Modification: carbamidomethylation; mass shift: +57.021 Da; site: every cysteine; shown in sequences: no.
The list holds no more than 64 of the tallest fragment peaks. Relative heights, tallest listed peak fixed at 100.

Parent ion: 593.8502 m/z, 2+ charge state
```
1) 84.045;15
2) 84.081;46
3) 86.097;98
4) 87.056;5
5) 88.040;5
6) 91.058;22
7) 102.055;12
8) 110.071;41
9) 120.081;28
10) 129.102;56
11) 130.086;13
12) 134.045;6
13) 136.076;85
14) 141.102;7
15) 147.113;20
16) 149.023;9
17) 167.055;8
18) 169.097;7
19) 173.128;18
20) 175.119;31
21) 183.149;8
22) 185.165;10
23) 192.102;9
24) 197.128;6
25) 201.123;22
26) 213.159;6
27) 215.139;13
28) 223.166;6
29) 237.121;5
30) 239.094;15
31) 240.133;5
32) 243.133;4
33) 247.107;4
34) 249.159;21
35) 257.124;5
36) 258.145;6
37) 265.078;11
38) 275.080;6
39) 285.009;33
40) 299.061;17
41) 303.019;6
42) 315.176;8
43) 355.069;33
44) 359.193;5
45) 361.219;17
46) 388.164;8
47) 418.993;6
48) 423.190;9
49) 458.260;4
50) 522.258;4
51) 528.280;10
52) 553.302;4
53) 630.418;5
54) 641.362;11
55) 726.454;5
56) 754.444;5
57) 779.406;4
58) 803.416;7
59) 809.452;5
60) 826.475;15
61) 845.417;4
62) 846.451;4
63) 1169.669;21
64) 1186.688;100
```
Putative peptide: RALSIGIDSVR
Match confidence: 90%
Mods: none | Formula: C50H91N17O16 | Error: +2.4 ppm | Share of listed intensity explained: 26% | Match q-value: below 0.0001 | Neutral mass: 1185.686 Da | Stretches of unproven order: R1-L3, S4-D8, S9-V10
Matched peaks:
| m/z | ion |
|---|---|
| 175.119 | y1 |
| 361.219 | y3 |
| 846.451 | y8 |
| 826.475 | b8 |
| 809.452 | b8-17 |
| 1186.688 | p |
| 86.097 | imm L/I |
| 88.040 | imm D |

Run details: Species: Schistosoma mansoni. The study maps the proteins of the esophagus and gut of adult Schistosoma mansoni to find vaccine candidates targeted by protective immunity. Dissected esophageal fragments and male heads were compared by shotgun proteomics with the posterior third of the male body, used as a reference proteome for relative quantification. Proteins were proteolysed with trypsin.